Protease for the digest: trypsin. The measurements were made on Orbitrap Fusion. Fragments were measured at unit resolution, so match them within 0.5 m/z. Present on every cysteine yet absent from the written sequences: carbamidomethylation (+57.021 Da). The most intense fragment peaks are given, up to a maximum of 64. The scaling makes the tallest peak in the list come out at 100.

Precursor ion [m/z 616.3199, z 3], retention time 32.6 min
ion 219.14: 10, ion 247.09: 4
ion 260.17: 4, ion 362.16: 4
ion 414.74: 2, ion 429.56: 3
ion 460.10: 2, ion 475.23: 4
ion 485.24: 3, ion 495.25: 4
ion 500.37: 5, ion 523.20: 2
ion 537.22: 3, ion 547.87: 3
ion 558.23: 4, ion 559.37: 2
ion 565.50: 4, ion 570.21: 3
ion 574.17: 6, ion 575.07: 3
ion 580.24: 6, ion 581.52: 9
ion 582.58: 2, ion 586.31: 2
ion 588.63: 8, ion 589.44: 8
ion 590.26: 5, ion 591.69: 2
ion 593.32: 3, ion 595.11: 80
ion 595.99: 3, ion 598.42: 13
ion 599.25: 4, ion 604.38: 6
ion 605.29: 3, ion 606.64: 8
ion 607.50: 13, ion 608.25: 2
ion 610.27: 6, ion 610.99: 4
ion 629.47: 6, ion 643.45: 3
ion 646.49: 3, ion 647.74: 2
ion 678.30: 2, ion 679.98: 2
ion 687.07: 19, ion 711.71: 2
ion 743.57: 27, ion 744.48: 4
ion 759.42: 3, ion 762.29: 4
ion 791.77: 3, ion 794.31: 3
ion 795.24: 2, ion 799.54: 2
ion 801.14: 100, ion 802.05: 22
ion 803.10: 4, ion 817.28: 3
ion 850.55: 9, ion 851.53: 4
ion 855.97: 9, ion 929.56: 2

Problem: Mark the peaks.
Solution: 260.17 [y2], 646.49 [y5], 759.42 [y6], 929.56 [y8], 565.50 [y10^2], 687.07 [y12^2], 743.57 [y13^2], 801.14 [y14^2], 850.55 [y15^2], 247.09 [b2], 362.16 [b3], 475.23 [b4], 219.14 [a2]

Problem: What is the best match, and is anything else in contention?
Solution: {"M[Oxidation]VDLDQEAAVLKEELK": "99%"}

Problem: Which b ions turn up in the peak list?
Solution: b2, b3 and b4.

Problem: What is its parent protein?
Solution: DNA-directed RNA polymerase subunit beta' (rpoC, A0ABT5US91), residues 182 to 197.

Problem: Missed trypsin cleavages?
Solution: 1 missed: after K12.